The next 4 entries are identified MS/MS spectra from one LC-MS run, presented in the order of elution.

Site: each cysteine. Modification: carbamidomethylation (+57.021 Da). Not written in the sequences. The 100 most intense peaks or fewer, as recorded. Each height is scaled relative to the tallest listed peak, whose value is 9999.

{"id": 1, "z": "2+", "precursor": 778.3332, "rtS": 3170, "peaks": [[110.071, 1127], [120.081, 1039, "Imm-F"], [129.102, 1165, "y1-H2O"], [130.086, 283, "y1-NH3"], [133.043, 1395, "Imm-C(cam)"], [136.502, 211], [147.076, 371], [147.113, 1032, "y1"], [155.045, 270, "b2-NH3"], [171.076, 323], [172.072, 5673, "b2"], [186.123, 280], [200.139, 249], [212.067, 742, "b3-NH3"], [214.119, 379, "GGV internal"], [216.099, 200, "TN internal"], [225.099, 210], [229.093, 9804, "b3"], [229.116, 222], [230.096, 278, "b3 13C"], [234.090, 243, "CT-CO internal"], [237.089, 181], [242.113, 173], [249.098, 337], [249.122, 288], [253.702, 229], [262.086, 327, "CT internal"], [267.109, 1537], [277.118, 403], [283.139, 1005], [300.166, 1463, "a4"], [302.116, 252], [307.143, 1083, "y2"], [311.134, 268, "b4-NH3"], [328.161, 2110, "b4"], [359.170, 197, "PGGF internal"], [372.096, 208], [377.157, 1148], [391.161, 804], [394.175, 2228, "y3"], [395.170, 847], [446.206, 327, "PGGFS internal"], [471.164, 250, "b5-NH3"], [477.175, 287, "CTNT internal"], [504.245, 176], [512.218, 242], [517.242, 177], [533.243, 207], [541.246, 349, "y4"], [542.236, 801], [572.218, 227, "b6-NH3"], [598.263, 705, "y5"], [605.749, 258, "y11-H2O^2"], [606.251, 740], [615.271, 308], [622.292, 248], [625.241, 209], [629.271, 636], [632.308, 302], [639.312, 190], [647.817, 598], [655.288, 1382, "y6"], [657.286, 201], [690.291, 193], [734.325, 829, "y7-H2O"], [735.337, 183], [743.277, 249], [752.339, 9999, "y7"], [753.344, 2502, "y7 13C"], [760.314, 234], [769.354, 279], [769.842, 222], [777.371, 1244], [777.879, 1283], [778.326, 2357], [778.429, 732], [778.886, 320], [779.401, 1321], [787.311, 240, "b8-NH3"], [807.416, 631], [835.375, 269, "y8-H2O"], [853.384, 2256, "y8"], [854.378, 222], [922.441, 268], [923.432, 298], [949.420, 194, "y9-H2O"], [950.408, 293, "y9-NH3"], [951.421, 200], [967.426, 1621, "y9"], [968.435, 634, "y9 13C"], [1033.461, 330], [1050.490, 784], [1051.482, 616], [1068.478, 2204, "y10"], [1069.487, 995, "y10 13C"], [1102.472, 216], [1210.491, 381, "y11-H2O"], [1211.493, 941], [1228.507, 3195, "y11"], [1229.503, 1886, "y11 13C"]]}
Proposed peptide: NGGVCTNTPGGFSCK (99%)
Modifications: only the fixed ones; Monoisotopic mass: 1554.6555 Da; Precursor mass error: -2.4 ppm; Source protein: EGF-like domain-containing protein (NEMVEDRAFT_v1g87929, A7RNQ6)
Probably mixed in: FENIQDGKEGNFR (2+, m/z 777.37): 277.118: b2 | 391.161: b3 | 504.245: b4 | 622.292: y5 | 922.441: y8 | 1050.490: y9

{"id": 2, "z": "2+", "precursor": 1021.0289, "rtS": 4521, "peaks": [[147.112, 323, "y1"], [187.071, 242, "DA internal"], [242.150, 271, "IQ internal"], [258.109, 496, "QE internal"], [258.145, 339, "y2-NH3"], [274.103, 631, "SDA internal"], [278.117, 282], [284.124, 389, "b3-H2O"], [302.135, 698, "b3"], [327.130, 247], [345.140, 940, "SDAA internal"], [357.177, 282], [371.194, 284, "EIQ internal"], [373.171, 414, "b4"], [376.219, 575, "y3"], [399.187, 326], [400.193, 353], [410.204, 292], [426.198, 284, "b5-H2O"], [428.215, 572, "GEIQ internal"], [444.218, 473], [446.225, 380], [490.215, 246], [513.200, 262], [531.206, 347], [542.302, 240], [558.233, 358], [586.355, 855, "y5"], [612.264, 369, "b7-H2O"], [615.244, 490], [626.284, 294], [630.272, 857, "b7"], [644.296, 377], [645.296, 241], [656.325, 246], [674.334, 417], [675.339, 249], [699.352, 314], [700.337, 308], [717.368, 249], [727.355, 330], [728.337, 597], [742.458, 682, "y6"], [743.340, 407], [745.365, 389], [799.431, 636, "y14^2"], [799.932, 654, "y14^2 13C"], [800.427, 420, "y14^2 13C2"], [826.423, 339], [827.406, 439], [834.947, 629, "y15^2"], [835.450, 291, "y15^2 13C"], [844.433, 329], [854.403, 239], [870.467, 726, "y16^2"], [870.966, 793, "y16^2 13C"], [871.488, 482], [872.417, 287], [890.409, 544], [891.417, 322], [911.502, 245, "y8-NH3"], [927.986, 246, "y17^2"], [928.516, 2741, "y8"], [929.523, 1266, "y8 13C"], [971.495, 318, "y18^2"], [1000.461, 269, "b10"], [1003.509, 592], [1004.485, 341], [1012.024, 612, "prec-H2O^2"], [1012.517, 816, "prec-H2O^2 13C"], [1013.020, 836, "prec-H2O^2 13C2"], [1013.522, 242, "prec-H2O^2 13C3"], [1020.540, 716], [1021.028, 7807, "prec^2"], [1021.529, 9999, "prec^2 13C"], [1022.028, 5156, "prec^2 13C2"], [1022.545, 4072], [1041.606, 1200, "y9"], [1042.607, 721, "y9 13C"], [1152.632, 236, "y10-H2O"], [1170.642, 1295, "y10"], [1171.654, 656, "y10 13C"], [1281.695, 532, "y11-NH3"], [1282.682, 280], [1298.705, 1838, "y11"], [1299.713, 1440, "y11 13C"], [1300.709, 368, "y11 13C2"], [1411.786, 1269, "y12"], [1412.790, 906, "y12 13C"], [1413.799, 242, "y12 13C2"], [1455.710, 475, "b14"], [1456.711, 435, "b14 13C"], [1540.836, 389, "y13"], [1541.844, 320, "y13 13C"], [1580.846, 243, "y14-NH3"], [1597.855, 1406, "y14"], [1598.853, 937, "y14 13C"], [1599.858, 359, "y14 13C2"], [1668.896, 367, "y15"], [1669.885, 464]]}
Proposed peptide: VSDAAGEIQEIGERPLTQK (99%)
Modifications: none; Monoisotopic mass: 2040.0487 Da; Precursor mass error: -2.7 ppm; Source protein: HP domain-containing protein (NEMVEDRAFT_v1g203827, A7RY13)

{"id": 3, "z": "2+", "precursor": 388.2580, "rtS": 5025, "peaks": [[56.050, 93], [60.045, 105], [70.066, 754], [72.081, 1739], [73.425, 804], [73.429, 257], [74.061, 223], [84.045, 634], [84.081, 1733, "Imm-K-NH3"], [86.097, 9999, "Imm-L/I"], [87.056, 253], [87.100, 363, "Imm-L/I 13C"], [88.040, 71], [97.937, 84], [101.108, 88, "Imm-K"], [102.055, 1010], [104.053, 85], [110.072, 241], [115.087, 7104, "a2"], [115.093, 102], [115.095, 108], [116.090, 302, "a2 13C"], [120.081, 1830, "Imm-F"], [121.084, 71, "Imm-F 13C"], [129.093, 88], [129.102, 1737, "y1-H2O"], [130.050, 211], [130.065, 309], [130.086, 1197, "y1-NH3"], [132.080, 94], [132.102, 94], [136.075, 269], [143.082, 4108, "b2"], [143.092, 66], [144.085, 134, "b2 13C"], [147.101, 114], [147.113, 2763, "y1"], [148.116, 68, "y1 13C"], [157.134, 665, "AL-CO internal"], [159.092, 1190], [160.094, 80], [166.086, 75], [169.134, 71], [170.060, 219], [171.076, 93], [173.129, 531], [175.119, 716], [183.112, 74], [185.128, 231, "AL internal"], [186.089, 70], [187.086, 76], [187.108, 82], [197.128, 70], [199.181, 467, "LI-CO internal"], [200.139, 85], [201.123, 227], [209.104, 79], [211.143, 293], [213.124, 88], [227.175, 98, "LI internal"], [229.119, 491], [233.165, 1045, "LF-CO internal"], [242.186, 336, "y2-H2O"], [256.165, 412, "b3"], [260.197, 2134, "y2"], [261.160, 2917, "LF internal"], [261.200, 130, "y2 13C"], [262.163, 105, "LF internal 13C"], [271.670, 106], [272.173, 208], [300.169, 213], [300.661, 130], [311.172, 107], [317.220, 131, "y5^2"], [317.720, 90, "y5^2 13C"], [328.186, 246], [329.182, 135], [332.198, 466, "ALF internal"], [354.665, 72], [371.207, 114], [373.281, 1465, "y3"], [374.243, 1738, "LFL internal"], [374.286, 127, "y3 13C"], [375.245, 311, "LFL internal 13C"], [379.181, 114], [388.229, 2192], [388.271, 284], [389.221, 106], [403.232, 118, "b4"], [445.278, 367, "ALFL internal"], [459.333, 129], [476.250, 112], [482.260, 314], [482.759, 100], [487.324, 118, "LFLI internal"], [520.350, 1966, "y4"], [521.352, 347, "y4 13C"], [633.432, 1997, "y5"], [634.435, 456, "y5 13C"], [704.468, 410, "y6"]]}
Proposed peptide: AALFLIK (99%)
Modifications: none; Monoisotopic mass: 774.5004 Da; Precursor mass error: +1.4 ppm; Source protein: Cysteine synthase 1 (NEMVEDRAFT_v1g118014, A7SH12)

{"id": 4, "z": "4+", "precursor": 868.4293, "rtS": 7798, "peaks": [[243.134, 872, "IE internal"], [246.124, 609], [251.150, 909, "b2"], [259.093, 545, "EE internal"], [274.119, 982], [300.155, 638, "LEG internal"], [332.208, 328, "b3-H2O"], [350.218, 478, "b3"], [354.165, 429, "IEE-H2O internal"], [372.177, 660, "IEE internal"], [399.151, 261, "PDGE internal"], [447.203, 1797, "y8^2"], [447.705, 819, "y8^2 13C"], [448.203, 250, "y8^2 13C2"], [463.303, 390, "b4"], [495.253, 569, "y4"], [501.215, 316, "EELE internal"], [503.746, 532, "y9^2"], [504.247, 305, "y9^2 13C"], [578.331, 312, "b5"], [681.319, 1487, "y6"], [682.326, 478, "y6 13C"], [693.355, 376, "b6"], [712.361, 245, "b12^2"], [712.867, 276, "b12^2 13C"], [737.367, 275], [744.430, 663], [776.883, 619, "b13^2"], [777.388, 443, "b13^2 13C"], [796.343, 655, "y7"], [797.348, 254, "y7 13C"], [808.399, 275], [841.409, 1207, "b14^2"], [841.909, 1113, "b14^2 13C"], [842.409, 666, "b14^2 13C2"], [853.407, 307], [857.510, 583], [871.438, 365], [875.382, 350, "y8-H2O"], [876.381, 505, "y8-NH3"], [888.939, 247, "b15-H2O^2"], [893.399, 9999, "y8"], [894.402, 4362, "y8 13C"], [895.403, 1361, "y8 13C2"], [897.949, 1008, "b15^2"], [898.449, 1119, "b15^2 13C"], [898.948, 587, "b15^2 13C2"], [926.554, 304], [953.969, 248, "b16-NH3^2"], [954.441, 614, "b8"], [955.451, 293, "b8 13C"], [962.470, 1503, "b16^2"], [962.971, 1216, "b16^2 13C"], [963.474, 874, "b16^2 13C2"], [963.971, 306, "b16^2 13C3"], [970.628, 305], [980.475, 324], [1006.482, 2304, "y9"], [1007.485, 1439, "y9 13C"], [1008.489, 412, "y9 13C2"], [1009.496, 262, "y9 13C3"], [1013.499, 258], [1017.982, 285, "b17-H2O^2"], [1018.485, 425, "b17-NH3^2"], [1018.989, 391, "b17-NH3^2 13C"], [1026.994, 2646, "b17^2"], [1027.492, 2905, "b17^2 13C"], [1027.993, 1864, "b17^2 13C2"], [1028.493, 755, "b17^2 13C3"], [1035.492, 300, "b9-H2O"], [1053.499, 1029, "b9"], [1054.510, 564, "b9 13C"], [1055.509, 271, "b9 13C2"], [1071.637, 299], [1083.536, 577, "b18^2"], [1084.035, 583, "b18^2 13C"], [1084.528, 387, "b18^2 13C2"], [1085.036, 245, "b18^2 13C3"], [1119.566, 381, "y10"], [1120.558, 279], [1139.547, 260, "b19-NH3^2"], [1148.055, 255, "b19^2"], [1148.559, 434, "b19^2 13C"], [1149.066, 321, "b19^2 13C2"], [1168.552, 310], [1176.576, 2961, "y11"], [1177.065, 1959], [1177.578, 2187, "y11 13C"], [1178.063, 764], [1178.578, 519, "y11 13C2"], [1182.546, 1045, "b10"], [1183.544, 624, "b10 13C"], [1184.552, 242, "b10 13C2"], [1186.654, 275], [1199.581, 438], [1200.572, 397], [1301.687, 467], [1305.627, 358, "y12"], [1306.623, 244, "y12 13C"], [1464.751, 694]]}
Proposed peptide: HIVLDDCTVEKIEELEELEGILPDGENSFK (99%)
Modifications: only the fixed ones; Monoisotopic mass: 3469.6810 Da; Precursor mass error: +2.0 ppm; Source protein: Gelsolin-like domain-containing protein (NEMVEDRAFT_v1g243391, A7S7K4)

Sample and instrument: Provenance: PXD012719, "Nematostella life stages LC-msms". Biological source: Nematostella vectensis. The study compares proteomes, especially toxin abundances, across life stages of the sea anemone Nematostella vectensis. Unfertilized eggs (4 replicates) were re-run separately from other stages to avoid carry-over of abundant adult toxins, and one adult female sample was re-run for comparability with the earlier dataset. The peptides come from proteins digested with trypsin. Run on Q Exactive, fragmented with HCD.